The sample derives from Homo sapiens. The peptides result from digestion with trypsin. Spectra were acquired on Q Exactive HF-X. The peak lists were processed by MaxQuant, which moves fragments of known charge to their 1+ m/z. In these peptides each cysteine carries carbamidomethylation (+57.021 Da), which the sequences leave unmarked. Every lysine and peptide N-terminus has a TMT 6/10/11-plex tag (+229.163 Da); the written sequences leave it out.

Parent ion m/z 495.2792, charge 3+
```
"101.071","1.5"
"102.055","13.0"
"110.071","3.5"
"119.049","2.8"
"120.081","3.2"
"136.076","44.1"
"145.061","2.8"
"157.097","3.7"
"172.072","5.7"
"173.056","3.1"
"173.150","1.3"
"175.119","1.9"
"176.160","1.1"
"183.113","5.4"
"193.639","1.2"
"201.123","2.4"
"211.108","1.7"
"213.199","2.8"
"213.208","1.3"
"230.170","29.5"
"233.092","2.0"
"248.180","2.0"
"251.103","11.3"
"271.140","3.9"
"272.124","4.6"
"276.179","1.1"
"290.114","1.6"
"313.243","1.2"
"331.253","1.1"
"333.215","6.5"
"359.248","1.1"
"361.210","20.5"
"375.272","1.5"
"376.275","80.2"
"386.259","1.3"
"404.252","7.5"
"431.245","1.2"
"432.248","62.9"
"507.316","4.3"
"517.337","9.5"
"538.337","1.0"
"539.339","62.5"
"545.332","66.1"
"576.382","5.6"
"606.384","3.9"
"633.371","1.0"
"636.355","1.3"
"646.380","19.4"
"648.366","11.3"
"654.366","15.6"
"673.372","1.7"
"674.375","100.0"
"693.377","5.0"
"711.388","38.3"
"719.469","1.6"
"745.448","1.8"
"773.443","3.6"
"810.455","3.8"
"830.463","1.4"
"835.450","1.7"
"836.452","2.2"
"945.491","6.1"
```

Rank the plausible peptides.
MALEVGDYK
Posterior probability: 99%

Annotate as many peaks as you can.
y1 (376.275), y2 (539.339), y3 (654.366), y4 (711.388), y5 (810.455), b1 (361.210), b2 (432.248), b3 (545.332), b4 (674.375), b5 (773.443), b6 (830.463), b7 (945.491), y1-NH3 (359.248), y3-H2O (636.355), y4-H2O (693.377), a1 (333.215), a2 (404.252), a3 (517.337), a4 (646.380), a5 (745.448), internal GD-CO (145.061), internal VG (157.097), internal GD (173.056), internal VGD (272.124), imm E (102.055), imm Y (136.076), tag ion (230.170)

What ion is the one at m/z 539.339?
m/z 539.339 represents y2, namely the last 2 residues (YK), charge 1+.

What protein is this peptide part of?
Cadherin-1 (CDH1, P12830), residues 656 to 664.